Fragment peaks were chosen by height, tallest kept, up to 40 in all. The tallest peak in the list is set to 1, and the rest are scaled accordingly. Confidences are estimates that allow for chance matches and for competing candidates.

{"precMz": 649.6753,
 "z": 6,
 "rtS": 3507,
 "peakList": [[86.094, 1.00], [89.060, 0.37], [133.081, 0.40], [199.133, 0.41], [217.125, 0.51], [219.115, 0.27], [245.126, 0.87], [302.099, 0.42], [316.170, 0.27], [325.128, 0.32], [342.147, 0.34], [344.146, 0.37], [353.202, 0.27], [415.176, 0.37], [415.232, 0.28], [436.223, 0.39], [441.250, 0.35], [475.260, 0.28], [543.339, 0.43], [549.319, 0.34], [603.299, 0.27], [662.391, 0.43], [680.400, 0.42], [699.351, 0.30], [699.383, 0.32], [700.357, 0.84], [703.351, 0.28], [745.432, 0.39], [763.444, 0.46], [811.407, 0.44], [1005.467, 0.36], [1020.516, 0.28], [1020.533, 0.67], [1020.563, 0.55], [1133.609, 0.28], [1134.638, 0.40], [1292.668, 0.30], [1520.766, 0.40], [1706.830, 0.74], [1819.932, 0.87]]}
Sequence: GLGHAILTGEALIGNEPFAVILADDLC(cam)ISHDHPSVLK (good, 90%)
Mass error: -2.9 ppm
Intensity explained: 64%
Bond coverage: 14 of 36
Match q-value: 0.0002
Measured neutral mass: 3892.008 Da
Order not fixed by the main ion series: G1-A5, G9-E10, I13-I21, A23-D24, C27-D31, P33-K37
Annotation: 543.339 is y5; 680.400 is y6; 1292.668 is y11; 703.351 is y12++; 1520.766 is y13; 1706.830 is y15; 1819.932 is y16; 436.223 is b5; 549.319 is b6; 662.391 is b7; 763.444 is b8; 475.260 is b10++; 1020.533 is b11; 1133.609 is b12; 745.432 is b8-H2O; 700.357 is b15-H2O++; 219.115 is int(FA); 245.126 is int(PF); 302.099 is int(ADD); 344.146 is int(DDL); 415.176 is int(LADD); 415.232 is int(PFAV); 86.094 is immonium L/I

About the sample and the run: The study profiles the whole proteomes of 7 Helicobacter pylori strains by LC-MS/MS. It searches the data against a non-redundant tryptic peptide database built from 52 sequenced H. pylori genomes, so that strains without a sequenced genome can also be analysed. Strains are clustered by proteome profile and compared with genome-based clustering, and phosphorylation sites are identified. Conditions of this sample: organism: Helicobacter pylori. Digestion protease: trypsin.